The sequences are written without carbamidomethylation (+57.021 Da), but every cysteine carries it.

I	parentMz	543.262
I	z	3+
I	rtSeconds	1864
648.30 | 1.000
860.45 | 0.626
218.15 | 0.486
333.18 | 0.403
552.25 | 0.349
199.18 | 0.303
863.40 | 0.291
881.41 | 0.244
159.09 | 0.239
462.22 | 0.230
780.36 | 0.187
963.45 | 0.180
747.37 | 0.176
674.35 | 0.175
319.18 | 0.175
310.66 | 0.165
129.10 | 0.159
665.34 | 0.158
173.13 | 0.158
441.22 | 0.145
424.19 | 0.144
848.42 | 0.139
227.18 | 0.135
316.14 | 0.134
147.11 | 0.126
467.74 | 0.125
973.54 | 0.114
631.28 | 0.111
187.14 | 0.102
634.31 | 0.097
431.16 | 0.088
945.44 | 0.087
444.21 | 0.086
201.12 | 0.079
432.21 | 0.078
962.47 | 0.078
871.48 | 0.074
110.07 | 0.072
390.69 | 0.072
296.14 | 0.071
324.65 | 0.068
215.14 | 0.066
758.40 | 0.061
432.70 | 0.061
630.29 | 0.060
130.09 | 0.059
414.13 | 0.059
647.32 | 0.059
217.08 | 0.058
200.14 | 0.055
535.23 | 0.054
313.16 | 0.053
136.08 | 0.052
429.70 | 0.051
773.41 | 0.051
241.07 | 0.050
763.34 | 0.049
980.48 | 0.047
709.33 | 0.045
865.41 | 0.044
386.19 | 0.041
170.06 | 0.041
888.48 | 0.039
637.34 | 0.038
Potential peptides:
- ASHQQLDTVWEN(+0.98)AK (99%)
Taxon: Homo sapiens
Fragment annotation: 648.30 -> y5; 218.15 -> y2; 333.18 -> y3; 552.25 -> b5; 863.40 -> b8-H2O; 881.41 -> b8; 159.09 -> immonium W; 462.22 -> y4; 780.36 -> b7; 963.45 -> y8; 747.37 -> y6; 129.10 -> y1-H2O; 665.34 -> b6; 441.22 -> b8²⁺; 424.19 -> b4; 848.42 -> y7; 316.14 -> y5-NH3²⁺; 147.11 -> y1; 631.28 -> y5-NH3; 431.16 -> internal WEN(+0.98); 945.44 -> y8-H2O; 444.21 -> y4-H2O; 201.12 -> y2-NH3; 432.21 -> b8-H2O²⁺; 962.47 -> b9-H2O; 110.07 -> immonium H; 390.69 -> b7²⁺; 296.14 -> b3; 324.65 -> y5²⁺; 432.70 -> b8-NH3²⁺; 630.29 -> y5-H2O; 130.09 -> y1-NH3; 217.08 -> internal DT; 200.14 -> y2-H2O; 535.23 -> b5-NH3; 763.34 -> b7-NH3; 980.48 -> b9; 637.34 -> a6

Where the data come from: The origin of the sample is Homo sapiens. Peptides were generated by digestion with trypsin. The fragmentation method was HCD.